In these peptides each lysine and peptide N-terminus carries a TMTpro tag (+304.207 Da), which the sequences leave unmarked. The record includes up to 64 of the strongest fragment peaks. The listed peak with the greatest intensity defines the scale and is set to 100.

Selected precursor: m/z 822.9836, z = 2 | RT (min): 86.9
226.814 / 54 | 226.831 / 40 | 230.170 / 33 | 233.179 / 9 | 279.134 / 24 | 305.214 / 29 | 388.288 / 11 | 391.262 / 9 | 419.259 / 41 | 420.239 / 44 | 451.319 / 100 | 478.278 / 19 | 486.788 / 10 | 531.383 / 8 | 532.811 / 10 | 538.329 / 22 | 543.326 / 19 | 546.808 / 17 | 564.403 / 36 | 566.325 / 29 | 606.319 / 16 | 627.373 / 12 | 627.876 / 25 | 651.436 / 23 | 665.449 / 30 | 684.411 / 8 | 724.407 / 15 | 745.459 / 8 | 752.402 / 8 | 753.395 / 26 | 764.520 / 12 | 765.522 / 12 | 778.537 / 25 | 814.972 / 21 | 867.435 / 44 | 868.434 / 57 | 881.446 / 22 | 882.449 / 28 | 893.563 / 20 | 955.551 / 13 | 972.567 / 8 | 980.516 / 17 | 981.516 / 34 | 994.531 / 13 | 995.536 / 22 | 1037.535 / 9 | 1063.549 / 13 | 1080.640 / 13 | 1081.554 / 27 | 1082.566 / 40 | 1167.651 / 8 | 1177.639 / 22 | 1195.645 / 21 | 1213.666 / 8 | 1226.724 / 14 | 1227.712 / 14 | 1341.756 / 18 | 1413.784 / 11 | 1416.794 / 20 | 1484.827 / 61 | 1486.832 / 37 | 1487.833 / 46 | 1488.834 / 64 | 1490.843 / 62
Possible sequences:
1. NFWDLTLK | 0.99
Mods: only the fixed ones
Formula: C66[13C]14H123N13[15N]4O19
Explained intensity: 30%
Bond coverage: 7 of 7
Order not fixed by the main ion series: none
Annotated peaks:
tag ion	305.214
a1	391.262
b1	419.259
y1	451.319
a2	538.329
y2	564.403
b2	566.325
y3	665.449
a3	724.407
b3	752.402
y4	778.537
b4	867.435
y5	893.563
b5	980.516
b6-H2O	1063.549
b6	1081.554
y7	1226.724

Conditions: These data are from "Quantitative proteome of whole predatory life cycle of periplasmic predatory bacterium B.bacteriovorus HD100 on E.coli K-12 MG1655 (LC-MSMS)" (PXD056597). This sample is of Bdellovibrio bacteriovorus HD100 origin. Enzyme used for proteolysis: trypsin. Spectra were acquired on Orbitrap Fusion Lumos.